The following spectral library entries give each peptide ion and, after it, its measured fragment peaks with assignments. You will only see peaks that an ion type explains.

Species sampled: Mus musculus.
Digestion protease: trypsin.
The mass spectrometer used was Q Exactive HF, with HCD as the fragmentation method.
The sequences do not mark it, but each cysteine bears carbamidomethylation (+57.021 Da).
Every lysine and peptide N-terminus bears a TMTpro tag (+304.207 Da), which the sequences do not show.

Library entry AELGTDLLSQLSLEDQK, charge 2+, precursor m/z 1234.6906
305.215 677 intact tag
348.257 266 a1
376.252 766 b1
451.320 857 y1
477.299 248 a2
505.294 999 b2
561.368 113 y2-H2O
562.353 245 y2-NH3
579.379 543 y2
590.385 121 a3
618.379 345 b3
675.399 186 b4
694.405 259 y3
776.446 99 b5
823.449 159 y4
873.464 102 b6-H2O
891.475 947 b6
936.532 90 y5
1004.560 462 b7
1023.564 258 y6
1117.643 268 b8
1136.650 113 y7
1314.723 90 b10-H2O
1332.728 90 b10
1351.741 85 y9
1352.742 93 y9 isotope
Confidence: very high

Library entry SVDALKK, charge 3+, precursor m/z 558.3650
305.215 578 intact tag
392.246 331 b1
451.320 711 y1
463.320 79 a2
473.310 70 b2-H2O
491.314 152 b2
534.375 343 y4^2+
552.363 68 parent-H2O^3+
606.342 999 b3
611.887 191 b6^2+
641.424 71 y6^2+
677.379 317 b4
790.463 269 b5
Confidence: very high

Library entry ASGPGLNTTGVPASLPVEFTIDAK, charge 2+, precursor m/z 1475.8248
120.081 153 F immonium
141.102 122 int PA-CO
155.082 189 int GP
169.097 130 int PA
169.134 304 int VP-CO
197.129 211 int VP
212.103 96 int GPG
238.119 180 int PAS-H2O
256.129 94 int PAS
305.215 540 intact tag
326.171 191 int PVE
348.257 341 a1
376.252 902 b1
382.209 152 int PGLN
435.289 149 a2
451.320 999 y1
463.284 468 b2
473.239 148 int PVEF
505.330 193 y2-NH3
520.306 537 b3
522.357 968 y2
637.384 503 y3
674.380 489 b5
750.468 163 y4
759.469 259 a6
787.463 441 b6
851.516 202 y5
901.506 323 b7
998.582 168 y6
1142.610 141 b10-H2O
1160.625 326 b10
1231.695 160 a11
1259.692 302 b11
1260.696 324 b11 isotope
1323.752 215 y9
1691.958 102 y13
Confidence: very high

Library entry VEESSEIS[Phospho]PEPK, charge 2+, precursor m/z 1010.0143
305.214 231 intact tag
376.288 133 a1
404.283 230 b1
451.320 167 y1
505.331 16 a2
530.362 28 y2-H2O
533.326 129 b2
548.373 999 y2
634.374 35 a3
659.406 40 y3-H2O
662.369 121 b3
677.414 34 y3
721.406 24 a4
731.390 17 b4-H2O
749.400 75 b4
774.469 137 y4
808.438 21 a5
818.420 32 b5-H2O
836.432 49 b5
843.488 29 y5-H3PO4
937.479 46 a6
947.464 68 b6-H2O
956.573 24 y6-H3PO4
961.021 30 parent-H3PO4^2+
965.475 130 b6
1078.559 47 b7
1147.579 101 b8-H3PO4
1165.588 15 y7-H2O
1244.636 36 b9-H3PO4
1373.675 68 b10-H3PO4
Confidence: very high